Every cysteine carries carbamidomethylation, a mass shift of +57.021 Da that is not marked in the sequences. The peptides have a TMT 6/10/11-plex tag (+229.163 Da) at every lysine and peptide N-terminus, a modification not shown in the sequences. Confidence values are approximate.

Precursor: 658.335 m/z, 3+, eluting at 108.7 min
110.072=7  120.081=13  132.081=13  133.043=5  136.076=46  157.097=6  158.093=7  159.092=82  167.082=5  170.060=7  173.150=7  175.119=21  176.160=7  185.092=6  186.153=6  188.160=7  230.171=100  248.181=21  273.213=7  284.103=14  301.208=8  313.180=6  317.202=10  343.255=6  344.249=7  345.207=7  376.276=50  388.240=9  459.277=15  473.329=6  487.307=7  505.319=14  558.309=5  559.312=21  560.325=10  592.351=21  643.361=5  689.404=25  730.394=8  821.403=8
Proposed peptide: SAATTCYWNPSEK
Probability: 0.99
PTMs: only the fixed ones
Calculated monoisotopic mass: 1971.9766 Da
Matched intensity: 68%
Backbone bonds with an ion: 9 of 12
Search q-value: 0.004
From protein: Tr-type G domain-containing protein (EHUX00137_LOCUS10795, A0A7S3RYX1)
Residues: 129-141
Residues whose order the peaks leave open: T5-C6, Y7-N9
Ion assignments:
y(1)	376.276
y(2)	505.319
y(3)	592.351
y(4)	689.404
y(4)^2+	345.207
b(1)	317.202
b(2)	388.240
b(3)	459.277
b(4)	560.325
b(6)	821.403
y(2)-H2O	487.307
b(5)-H2O	643.361
internal PS-CO	157.097
internal PS-H2O	167.082
internal PS	185.092
C(cam) immonium	133.043
Y immonium	136.076
W immonium	159.092
tag ion	230.171

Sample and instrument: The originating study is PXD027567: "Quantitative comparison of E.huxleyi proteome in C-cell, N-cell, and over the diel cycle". The sample derives from Emiliania huxleyi. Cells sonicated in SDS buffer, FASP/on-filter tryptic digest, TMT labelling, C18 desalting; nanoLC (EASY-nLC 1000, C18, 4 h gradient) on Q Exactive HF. Digestion enzyme: trypsin. The instrument was Q Exactive HF, and the fragmentation method was HCD.